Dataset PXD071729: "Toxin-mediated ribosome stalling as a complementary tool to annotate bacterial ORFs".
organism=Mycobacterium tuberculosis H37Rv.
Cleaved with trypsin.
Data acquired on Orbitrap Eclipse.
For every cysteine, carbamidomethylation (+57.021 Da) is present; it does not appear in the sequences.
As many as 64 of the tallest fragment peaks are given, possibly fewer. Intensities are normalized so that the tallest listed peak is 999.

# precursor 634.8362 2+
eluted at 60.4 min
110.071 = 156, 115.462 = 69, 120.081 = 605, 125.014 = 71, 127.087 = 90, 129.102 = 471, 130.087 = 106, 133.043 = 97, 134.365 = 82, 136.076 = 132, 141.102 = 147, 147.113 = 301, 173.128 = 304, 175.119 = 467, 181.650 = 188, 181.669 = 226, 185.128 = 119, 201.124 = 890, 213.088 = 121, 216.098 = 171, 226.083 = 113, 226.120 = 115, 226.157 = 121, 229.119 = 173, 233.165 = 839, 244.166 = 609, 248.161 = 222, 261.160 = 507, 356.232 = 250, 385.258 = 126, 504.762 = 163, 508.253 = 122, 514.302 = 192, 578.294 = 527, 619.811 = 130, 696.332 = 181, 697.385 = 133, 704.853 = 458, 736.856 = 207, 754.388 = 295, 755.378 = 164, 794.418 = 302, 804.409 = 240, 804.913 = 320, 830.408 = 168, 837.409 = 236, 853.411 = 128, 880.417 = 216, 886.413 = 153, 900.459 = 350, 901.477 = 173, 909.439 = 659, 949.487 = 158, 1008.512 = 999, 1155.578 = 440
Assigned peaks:
y(1)	147.113
y(2)	248.161
y(6)	794.418
y(7)	909.439
y(8)	1008.512
y(8)++	504.762
y(9)	1155.578
y(9)++	578.294
b(2)	261.160
y(1)-H2O	129.102
y(1)-NH3	130.087
a(2)	233.165
immonium F	120.081
Top candidate: IFVDDRFQTK
Confidence: firm, 99%
Runners-up: n/a
Elemental formula: C58H89N15O17; Bonds covered: 6 of 9; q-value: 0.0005; Protein: Probable soluble pyridine nucleotide transhydrogenase (sthA, P9WHH5); Protein positions: 292-301; Species: Mycobacterium tuberculosis